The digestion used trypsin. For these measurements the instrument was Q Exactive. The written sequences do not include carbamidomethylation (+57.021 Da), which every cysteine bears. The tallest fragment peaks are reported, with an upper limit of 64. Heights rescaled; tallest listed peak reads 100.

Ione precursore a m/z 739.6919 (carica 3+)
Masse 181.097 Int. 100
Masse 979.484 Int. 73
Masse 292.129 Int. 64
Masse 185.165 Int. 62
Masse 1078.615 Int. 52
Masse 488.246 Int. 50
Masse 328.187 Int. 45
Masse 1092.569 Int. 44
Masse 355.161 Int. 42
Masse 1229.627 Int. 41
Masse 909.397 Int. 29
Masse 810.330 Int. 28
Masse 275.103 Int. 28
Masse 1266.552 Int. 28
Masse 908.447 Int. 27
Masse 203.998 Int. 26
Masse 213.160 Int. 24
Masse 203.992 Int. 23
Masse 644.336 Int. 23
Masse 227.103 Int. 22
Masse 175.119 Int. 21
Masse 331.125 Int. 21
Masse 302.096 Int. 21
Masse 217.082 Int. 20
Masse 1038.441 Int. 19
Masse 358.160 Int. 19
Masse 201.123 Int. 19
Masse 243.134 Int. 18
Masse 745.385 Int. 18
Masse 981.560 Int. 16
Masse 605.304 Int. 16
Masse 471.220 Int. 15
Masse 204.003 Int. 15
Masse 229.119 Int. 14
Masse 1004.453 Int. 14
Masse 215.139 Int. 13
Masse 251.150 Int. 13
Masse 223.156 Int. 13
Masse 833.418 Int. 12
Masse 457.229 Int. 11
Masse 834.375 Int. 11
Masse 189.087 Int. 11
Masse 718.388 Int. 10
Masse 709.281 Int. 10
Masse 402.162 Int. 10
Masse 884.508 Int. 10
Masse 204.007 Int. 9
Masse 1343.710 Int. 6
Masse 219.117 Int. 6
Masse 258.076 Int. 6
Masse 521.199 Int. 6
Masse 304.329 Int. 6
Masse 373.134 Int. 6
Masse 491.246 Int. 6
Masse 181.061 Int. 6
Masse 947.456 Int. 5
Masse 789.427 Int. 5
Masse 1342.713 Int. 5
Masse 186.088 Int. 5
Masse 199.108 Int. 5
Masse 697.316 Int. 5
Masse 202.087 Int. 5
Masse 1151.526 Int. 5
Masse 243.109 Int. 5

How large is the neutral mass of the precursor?
2216.054 Da, i.e. (m/z − 1.00728) × 3.

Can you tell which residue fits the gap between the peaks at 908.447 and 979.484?
The observed gap, 71.037, agrees with the residue mass of alanine (A), 71.037.

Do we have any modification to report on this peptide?
No.

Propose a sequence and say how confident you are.
YQNDPEQIHIAYTGVPSER
Match confidence: 99%

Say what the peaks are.
| m/z | ion |
|---|---|
| 175.12 | y(1) |
| 275.10 | b(2)-NH3 |
| 292.13 | b(2) |
| 355.16 | internal-PEQ |
| 471.22 | y(4)-NH3 |
| 488.25 | y(4) |
| 521.20 | b(4) |
| 605.30 | internal-PEQIH |
| 644.34 | y(6) |
| 718.39 | internal-PEQIHI |
| 745.39 | y(7) |
| 908.45 | y(8) |
| 979.48 | y(9) |
| 1092.57 | y(10) |
| 1229.63 | y(11) |
| 1342.71 | y(12) |
| 1343.71 | y(12) M+1 |

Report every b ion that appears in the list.
b2 and b4.

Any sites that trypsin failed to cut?
It has none.

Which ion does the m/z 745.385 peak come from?
Peak m/z 745.385 -> y(7): the last 7 residues (TGVPSER), charge 1+.

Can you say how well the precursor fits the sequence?
Calculated m/z: 739.6905; error: +1.8 ppm.